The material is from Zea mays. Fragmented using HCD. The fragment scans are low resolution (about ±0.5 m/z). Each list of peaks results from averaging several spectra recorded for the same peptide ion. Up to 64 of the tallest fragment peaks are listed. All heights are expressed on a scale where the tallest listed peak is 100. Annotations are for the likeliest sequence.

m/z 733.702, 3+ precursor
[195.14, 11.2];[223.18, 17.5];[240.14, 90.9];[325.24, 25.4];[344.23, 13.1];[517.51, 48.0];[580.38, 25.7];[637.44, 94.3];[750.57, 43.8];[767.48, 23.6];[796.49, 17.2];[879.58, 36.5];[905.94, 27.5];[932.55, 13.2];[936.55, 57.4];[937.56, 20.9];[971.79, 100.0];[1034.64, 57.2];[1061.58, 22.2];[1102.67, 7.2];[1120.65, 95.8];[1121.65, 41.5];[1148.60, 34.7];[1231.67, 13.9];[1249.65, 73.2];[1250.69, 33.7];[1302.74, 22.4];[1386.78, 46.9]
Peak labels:
637.44	y5
879.58	y7 +LE
936.55	y8 +G
517.51	y9++ +P
1120.65	y10 +S
1249.65	y11 +E
1386.78	y12 +H
750.57	y13++ +L
971.79	y17++
1102.67	y10-H2O
1231.67	y11-H2O
905.94	y16-H2O++
240.14	b2-H2O
796.49	b7-NH3
932.55	b8-H2O
1061.58	b9-H2O
1148.60	b10-H2O
1302.74	b12-H2O
937.56	y8 isotope
1121.65	y10 isotope
1250.69	y11 isotope
Sequence: EQIETVLHESPGLESFVER (0.99)
Modifications: none | Calculated mass: 2198.0855 Da | Order not fixed by the main ion series: E1-Q2, I3-V6, L13-E14, S15-R19